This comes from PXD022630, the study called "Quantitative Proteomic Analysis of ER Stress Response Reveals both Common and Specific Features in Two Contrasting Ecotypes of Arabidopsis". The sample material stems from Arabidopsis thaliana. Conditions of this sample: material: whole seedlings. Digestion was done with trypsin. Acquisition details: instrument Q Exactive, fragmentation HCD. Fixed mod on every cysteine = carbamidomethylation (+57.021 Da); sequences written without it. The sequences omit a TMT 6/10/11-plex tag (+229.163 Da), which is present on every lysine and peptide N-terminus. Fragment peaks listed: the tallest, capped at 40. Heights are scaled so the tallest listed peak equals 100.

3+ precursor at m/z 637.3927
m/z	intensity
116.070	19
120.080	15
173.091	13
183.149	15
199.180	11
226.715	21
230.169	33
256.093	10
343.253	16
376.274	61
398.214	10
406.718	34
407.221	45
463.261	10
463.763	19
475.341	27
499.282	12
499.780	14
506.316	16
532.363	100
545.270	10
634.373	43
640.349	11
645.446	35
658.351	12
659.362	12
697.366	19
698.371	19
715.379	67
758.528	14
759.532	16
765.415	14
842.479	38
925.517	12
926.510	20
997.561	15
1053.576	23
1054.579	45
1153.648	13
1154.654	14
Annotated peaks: y1 at 376.274, y2 at 475.341, y3 at 532.363, y4 at 645.446, y5 at 758.528, b3 at 545.270, b4 at 658.351, b5 at 715.379, b7 at 925.517, b9 at 1053.576, b4-18 at 640.349, b5-18 at 697.366, cleaved tag at 230.169
Plausible peptides:
  GEELGPLAGVLIGVK, very strong
Modified residues: only the fixed ones; Matched intensity: 44%; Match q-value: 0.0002; Source protein: Glutamyl-tRNA(Gln) amidotransferase subunit A, chloroplastic/mitochondrial (GATA, Q9LI77); Protein positions: 102-116; Species: Arabidopsis thaliana; Precursor neutral mass: 1909.156 Da